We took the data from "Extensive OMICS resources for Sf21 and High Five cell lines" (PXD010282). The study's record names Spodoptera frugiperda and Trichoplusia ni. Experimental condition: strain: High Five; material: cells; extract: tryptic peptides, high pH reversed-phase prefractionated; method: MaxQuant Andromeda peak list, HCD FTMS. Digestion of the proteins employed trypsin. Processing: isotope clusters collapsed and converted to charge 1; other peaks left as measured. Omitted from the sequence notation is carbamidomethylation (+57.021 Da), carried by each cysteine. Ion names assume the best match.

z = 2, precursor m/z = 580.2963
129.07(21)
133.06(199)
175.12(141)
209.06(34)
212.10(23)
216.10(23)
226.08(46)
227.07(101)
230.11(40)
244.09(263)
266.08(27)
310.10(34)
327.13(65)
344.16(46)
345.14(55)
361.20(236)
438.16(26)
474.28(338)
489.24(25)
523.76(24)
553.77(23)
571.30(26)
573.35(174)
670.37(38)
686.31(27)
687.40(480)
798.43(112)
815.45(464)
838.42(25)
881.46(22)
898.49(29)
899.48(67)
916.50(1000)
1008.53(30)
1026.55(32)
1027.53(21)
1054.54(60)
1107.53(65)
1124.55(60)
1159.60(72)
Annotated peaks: y1 175.12 | y2 361.20 | y3 474.28 | y4 573.35 | y5 687.40 | y6 815.45 | y7 916.50 | b2 244.09 | b3 345.14 | b6 686.31 | y5-NH3 670.37 | y6-NH3 798.43 | y7-H2O 898.49 | y7-NH3 899.48 | y8-H2O 1026.55 | y8-NH3 1027.53 | b2-H2O 226.08 | b2-NH3 227.07 | b3-H2O 327.13 | a2 216.10 | precursor-H2O(2+) 571.30 | int QT-H2O 212.10 | int QT 230.11
Sequence: DQTQNVLWR
Assignment confidence: 0.99
Mods: none | Theoretical neutral mass: 1158.5782 Da | Error: -0.1 ppm | Bond coverage: 7 of 8 | Observed mass: 1158.578 Da | Residues the ladder does not order: D1-Q2